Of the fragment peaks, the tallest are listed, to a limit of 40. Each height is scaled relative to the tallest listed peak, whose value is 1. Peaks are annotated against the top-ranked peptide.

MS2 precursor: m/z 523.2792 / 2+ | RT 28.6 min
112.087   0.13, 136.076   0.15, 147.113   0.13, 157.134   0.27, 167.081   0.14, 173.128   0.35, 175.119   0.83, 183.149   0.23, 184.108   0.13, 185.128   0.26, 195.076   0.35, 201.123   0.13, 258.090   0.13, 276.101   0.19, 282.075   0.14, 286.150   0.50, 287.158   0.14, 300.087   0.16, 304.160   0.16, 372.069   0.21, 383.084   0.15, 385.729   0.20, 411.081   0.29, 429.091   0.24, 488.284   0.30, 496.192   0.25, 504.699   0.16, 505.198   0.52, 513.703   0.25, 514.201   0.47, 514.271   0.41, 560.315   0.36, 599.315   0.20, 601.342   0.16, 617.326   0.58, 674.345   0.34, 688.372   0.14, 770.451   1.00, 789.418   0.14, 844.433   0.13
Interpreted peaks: 175.119 y1+ +R; 560.315 y5+; 770.451 y7+ +PI; 385.729 y7++; 276.101 b2+ +QM(ox); 258.090 b2-H2O+; 514.271 precursor-H2O++; 112.087 Imm-R-NH3
Likeliest peptide: QM(ox)PIAVNTR
Reliability: 0.80
Neutral mass: 1044.544 Da

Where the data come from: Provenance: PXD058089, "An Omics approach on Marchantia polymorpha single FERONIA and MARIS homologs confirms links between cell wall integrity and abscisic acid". Organism(s): Marchantia polymorpha. Recorded for this sample: run type: fraction series; material: thallus with rhizoids; pooled conditions: Tak-1, Tak-2, Mpfer-1, Mpmri-1; extract: strong cation exchange fractionation; fraction: SCX fraction 5. Peptides were produced with trypsin as the protease. Instrument: Q Exactive Plus (fragmentation by HCD).